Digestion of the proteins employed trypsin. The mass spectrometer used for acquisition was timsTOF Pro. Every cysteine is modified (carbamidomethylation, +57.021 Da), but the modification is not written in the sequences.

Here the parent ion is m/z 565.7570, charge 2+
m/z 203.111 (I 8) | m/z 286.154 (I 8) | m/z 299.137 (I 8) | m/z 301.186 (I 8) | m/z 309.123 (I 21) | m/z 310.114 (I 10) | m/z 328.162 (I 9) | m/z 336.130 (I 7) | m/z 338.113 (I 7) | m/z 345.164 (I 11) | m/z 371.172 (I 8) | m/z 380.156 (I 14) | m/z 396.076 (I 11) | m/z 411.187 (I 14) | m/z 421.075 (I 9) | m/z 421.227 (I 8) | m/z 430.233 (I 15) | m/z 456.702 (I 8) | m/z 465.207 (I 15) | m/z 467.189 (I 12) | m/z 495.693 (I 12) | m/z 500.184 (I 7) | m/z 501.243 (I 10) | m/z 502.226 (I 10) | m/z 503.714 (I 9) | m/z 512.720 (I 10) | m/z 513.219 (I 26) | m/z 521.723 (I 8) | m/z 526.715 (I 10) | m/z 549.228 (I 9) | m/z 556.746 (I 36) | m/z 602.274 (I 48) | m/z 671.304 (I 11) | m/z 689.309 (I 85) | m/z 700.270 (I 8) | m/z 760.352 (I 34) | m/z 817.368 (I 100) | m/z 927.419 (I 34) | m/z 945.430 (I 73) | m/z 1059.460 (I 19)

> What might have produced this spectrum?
{"ANQGASGDEGPK": "99%"}

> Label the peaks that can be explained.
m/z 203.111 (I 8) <none> | m/z 286.154 (I 8) <a3> | m/z 299.137 (I 8) <none> | m/z 301.186 (I 8) <y3> | m/z 309.123 (I 21) <none> | m/z 310.114 (I 10) <none> | m/z 328.162 (I 9) <none> | m/z 336.130 (I 7) <none> | m/z 338.113 (I 7) <none> | m/z 345.164 (I 11) <y7^2> | m/z 371.172 (I 8) <b4> | m/z 380.156 (I 14) <none> | m/z 396.076 (I 11) <none> | m/z 411.187 (I 14) <none> | m/z 421.075 (I 9) <none> | m/z 421.227 (I 8) <none> | m/z 430.233 (I 15) <y4> | m/z 456.702 (I 8) <none> | m/z 465.207 (I 15) <none> | m/z 467.189 (I 12) <none> | m/z 495.693 (I 12) <none> | m/z 500.184 (I 7) <none> | m/z 501.243 (I 10) <none> | m/z 502.226 (I 10) <none> | m/z 503.714 (I 9) <none> | m/z 512.720 (I 10) <none> | m/z 513.219 (I 26) <none> | m/z 521.723 (I 8) <y11-NH3^2> | m/z 526.715 (I 10) <none> | m/z 549.228 (I 9) <none> | m/z 556.746 (I 36) <parent-H2O^2> | m/z 602.274 (I 48) <y6> | m/z 671.304 (I 11) <y7-H2O> | m/z 689.309 (I 85) <y7> | m/z 700.270 (I 8) <none> | m/z 760.352 (I 34) <y8> | m/z 817.368 (I 100) <y9> | m/z 927.419 (I 34) <y10-H2O> | m/z 945.430 (I 73) <y10> | m/z 1059.460 (I 19) <y11>

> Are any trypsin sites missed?
Missed sites: 0.

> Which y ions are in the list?
y3, y4, y6, y7, y8, y9, y10 and y11.

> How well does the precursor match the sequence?
The theoretical m/z is 565.7573, which gives an error of -0.5 ppm.